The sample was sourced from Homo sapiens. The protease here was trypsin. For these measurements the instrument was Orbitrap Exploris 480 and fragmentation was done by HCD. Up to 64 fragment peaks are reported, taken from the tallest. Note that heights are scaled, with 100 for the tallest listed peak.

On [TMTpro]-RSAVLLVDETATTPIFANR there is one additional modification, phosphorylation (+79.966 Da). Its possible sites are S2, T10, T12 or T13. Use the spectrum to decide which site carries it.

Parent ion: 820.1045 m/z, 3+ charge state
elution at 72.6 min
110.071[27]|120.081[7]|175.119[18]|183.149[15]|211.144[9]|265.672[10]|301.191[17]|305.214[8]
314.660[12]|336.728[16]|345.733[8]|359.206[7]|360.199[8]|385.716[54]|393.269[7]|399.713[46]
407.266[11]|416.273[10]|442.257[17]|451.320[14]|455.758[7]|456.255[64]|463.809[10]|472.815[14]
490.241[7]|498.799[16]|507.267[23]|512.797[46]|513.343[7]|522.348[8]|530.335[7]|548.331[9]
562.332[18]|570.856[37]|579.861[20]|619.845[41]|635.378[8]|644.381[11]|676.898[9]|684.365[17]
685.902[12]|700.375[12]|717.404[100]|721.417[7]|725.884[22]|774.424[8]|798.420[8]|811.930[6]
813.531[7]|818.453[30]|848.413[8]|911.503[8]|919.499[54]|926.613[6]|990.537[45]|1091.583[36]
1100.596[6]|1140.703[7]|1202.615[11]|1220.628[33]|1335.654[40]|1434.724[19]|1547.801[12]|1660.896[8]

Putting the modification on S2 matches b4²⁺ at 399.713, b5²⁺ at 456.255 and b6²⁺ at 512.797; putting it on T10 does not. A fit to b4²⁺ at 399.713, b5²⁺ at 456.255 and y8 at 919.499 is obtained with S2 and not with T12. ion(s): b4²⁺ at 399.713, b5²⁺ at 456.255 and y8 at 919.499 | fits: S2 | does not fit: T13. Site = S2; peptide = [TMTpro]-RS[Phospho]AVLLVDETATTPIFANR.

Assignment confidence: firm, 99%
Ions assigned: F immonium at 120.081, y1 at 175.119, internal PI-CO at 183.149, internal PI at 211.144, b2-H3PO4²⁺ at 265.672, b3-H3PO4²⁺ at 301.191, tag ion at 305.214, b2²⁺ at 314.660, y6²⁺ at 359.206, y3 at 360.199, b4²⁺ at 399.713, b5-H3PO4²⁺ at 407.266, b5²⁺ at 456.255, b6-H3PO4²⁺ at 463.809, y4-NH3 at 490.241, y4 at 507.267, b6²⁺ at 512.797, b7-H3PO4²⁺ at 513.343, b2-H3PO4 at 530.335, b7²⁺ at 562.332, b8-H3PO4²⁺ at 570.856, b8²⁺ at 619.845, b9-H3PO4²⁺ at 635.378, b9²⁺ at 684.365, b10-H3PO4²⁺ at 685.902, y6-NH3 at 700.375, y6 at 717.404, b11-H3PO4²⁺ at 721.417, b10-H2O²⁺ at 725.884, b4 at 798.420, b12-H2O²⁺ at 811.930, b5-H3PO4 at 813.531, y7 at 818.453, b5 at 911.503, y8 at 919.499, b6-H3PO4 at 926.613, y9 at 990.537, y10 at 1091.583, b8-H3PO4 at 1140.703, y11-H2O at 1202.615, y11 at 1220.628, y12 at 1335.654, y13 at 1434.724, y14 at 1547.801, y15 at 1660.896